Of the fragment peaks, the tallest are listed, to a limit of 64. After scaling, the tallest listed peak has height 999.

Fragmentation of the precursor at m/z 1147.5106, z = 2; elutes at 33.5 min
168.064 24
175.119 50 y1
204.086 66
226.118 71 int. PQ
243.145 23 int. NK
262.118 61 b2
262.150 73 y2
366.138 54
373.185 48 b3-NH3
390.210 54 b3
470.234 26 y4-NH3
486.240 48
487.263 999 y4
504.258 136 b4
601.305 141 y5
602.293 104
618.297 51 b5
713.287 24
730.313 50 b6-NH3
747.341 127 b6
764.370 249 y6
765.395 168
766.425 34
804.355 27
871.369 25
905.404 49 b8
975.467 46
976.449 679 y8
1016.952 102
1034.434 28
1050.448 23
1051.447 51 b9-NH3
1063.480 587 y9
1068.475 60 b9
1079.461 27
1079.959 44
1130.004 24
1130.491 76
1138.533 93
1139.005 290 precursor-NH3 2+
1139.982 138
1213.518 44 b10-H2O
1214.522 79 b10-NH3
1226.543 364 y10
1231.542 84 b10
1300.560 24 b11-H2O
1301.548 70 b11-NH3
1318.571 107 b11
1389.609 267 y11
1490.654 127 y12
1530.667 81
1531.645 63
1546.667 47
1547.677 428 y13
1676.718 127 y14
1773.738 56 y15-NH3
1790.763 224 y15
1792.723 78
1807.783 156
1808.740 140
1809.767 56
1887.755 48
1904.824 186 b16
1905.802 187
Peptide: FNKNNEGTYYSPN[+0.9840]YNPQSR
Conf.: 98%
Mods: deamidation on N13 | Calculated mass: 2293.0036 Da | Precursor mass error: +1.3 ppm | Matched intensity: 75% | Bond coverage: 16 of 18 | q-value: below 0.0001 | Protein: Ceruloplasmin (CP, P00450) | Measured neutral mass: 2293.007 Da | Residues the ladder does not order: F1-N2, P12-N13

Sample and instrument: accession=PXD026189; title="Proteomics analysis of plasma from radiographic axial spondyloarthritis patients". The sample analysed here came from Homo sapiens. Recorded for this sample: material: depleted plasma; treatment: adalimumab; clinical group: axial spondyloarthritis, non-responder. enzyme=trypsin. The data come from Q Exactive HF.